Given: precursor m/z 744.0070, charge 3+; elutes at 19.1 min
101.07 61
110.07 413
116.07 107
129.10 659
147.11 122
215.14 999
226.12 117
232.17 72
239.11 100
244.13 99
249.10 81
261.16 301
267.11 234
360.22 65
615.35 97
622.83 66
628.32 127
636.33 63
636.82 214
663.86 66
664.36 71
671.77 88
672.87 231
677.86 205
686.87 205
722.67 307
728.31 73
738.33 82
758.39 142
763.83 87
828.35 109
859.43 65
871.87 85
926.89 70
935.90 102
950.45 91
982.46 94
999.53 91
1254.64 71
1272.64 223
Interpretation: HEM[+15.9949]EEAQERADIAESQVNK [almost certain]
Elemental formula: C89H144N28O37S
Calculated monoisotopic mass: 2228.9968 Da
Precursor error: +1.1 ppm
Matched intensity: 51%
Bonds covered: 9 of 18
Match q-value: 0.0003
Measured neutral mass: 2228.999 Da
Order not fixed by the main ion series: H1-E2, M3-D11
Peak assignments: immonium Q at 101.07; immonium H at 110.07; y1-H2O at 129.10; y1 at 147.11; a2 at 239.11; y2-NH3 at 244.13; b2-H2O at 249.10; y2 at 261.16; b2 at 267.11; y3 at 360.22; b11++ at 671.77; p-CH4SO+++ at 722.67; b12++ at 728.31; p-NH3+++ at 738.33; b13++ at 763.83; b14++ at 828.35; b15++ at 871.87; b16-H2O++ at 926.89; b16++ at 935.90; y17-CH4SO++ at 950.45; y17++ at 982.46

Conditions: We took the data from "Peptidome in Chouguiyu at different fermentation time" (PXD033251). The sample analysed here came from Siniperca chuatsi. The study profiles the peptidome of Chouguiyu, a traditional fermented mandarin fish, after 0, 4 and 8 days of fermentation, with three samples per time point. It aims to identify ACE inhibitory peptides, their precursor proteins, and the microbes whose proteases may form them. Sample conditions: material: fermented fish (Chouguiyu); treatment: spontaneous fermentation; time: 8 days fermentation; extract: peptide extract (0.01 M HCl, ethanol deproteinised). The samples were not digested with a protease. Mass spectrometer: Q Exactive HF. Fragmentation method: HCD.